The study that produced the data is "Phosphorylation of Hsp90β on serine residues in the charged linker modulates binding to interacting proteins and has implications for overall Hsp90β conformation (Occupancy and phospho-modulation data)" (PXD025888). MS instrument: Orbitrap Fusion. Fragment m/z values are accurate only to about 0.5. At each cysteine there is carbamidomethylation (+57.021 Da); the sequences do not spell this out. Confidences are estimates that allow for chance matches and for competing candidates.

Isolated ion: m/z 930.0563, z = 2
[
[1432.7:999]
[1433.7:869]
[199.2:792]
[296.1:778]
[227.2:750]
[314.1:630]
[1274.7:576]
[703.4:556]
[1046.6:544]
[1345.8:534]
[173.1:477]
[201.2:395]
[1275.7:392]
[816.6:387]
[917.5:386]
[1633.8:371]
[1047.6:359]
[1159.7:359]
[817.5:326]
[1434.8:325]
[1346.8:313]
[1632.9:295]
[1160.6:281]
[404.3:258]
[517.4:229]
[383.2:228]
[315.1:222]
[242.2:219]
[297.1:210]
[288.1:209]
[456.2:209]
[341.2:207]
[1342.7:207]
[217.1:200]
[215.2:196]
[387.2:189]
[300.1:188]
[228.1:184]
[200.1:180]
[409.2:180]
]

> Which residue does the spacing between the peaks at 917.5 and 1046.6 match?
The residue matching the gap of 129.1 is glutamate (E), residue mass 129.0.

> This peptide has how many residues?
Number of residues: 17.

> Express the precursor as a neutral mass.
In daltons, 1858.098, from (m/z − 1.00728) × 2.

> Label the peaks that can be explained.
a2: 199.2
b2: 227.2
b3-H2O: 296.1
b3: 314.1
y3-NH3: 387.2
y3: 404.3
b4-H2O: 409.2
y4: 517.4
y6: 703.4
y7: 816.6
y8: 917.5
y9: 1046.6
y9 isotope: 1047.6
y10: 1159.7
y10 isotope: 1160.6
y11: 1274.7
y11 isotope: 1275.7
b13: 1342.7
y12: 1345.8
y12 isotope: 1346.8
y13: 1432.7
y13 isotope: 1433.7
y15: 1632.9
y15 isotope: 1633.8

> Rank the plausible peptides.
ILSISADIETIGEILK[+8.0142]K[+8.0142], probability 0.99

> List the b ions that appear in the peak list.
b2, b3 and b13.

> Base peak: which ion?
mz=1432.7; ion=y13; description=the last 13 residues (SADIETIGEILKK), charge 1+

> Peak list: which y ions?
y3, y4, y6, y7, y8, y9, y10, y11, y12, y13 and y15.

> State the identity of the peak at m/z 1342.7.
m/z 1342.7 is assigned as b13, that is, the first 13 residues (ILSISADIETIGE), charge 1+.